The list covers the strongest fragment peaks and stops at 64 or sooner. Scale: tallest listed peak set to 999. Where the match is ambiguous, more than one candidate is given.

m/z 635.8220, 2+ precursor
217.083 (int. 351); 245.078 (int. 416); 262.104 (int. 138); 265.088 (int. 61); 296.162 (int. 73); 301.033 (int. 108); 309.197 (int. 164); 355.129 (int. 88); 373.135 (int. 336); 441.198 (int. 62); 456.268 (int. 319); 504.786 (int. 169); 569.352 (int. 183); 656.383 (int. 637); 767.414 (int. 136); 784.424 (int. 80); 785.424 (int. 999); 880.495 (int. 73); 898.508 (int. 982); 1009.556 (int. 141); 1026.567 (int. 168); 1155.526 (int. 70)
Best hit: DEQLESLFQR(+6)
Confidence in the match: near certain, 99%
Monoisotopic mass: 1269.6297 Da | Precursor error: -0.2 ppm | Protein match: Eukaryotic translation initiation factor 2 subunit 1 (EIF2S1, P05198) | Protein positions: 124-133 | Neutral mass: 1269.629 Da | Stretches of unproven order: D1-E2, Q9-R10
Matched peaks: 217.083 a2 | 245.078 b2 | 309.197 y2 | 355.129 b3-18 | 373.135 b3 | 456.268 y3 | 504.786 y8-18^2 | 569.352 y4 | 656.383 y5 | 767.414 y6-18 | 785.424 y6 | 880.495 y7-18 | 898.508 y7 | 1026.567 y8

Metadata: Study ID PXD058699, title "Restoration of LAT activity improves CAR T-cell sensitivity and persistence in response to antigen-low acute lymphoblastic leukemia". The material is from Homo sapiens. SDS/TCEP lysis, SP3 digestion with Lys-C/trypsin, TiO2 then Fe-NTA phosphopeptide enrichment, high-pH C18 fractionation into 12 concatenated fractions; SILAC (light/medium/heavy) analysed on Q Exactive HF-X. Cleaved with trypsin. Instrument = Q Exactive HF-X. Charge deconvolution was applied to those fragments whose charge was readable.